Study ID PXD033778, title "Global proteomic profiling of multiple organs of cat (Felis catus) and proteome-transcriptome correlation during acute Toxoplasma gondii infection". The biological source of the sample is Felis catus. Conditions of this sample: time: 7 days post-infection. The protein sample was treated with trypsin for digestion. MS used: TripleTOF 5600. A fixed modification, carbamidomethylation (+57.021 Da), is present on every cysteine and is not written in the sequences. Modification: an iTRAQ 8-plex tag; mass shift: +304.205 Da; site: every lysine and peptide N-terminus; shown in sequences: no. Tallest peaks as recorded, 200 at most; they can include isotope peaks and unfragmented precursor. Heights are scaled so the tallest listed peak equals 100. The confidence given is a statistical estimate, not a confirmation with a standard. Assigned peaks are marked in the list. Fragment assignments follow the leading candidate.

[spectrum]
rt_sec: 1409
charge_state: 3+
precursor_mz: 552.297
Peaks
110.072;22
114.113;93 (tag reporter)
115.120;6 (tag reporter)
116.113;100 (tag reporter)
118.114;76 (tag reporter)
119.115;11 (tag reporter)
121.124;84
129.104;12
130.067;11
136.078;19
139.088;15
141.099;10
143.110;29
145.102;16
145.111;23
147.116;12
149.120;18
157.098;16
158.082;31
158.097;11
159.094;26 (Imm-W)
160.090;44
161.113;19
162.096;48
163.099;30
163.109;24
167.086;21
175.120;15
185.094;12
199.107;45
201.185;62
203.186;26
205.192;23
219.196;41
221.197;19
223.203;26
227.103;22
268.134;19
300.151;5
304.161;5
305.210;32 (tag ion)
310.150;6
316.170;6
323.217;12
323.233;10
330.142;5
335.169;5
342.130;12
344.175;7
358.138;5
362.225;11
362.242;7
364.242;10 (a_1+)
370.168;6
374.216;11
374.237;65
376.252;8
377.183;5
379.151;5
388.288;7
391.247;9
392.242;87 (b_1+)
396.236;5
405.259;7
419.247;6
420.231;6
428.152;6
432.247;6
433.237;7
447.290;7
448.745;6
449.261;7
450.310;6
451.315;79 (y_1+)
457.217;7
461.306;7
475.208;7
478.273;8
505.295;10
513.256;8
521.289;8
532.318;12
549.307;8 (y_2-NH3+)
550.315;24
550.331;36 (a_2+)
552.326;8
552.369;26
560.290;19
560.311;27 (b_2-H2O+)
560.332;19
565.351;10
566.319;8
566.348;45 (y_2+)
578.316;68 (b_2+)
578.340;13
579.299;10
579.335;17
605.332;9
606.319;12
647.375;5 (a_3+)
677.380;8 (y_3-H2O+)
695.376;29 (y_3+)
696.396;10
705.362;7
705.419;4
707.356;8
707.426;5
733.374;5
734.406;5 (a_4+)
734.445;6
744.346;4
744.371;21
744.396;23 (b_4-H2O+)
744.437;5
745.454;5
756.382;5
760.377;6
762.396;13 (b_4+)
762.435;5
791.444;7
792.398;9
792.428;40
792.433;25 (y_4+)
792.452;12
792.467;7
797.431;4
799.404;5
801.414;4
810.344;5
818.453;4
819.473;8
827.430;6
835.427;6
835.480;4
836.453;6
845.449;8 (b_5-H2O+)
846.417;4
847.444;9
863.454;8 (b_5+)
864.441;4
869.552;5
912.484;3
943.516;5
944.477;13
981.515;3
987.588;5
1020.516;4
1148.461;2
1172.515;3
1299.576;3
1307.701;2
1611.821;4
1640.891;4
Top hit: SWPSTPEDK
Confidence: confident
Runners-up: n/a
Chemical formula: C60[13C]14H115N17[15N]2O23 | Calculated mass: 1653.8824 Da | Source protein: PDZ and LIM domain protein 4 (PDLIM4, A0ABI7ZDX7) | Position in protein: 87-95 | Precursor neutral mass: 1653.869 Da | Order not shown by the fragments: P3-S4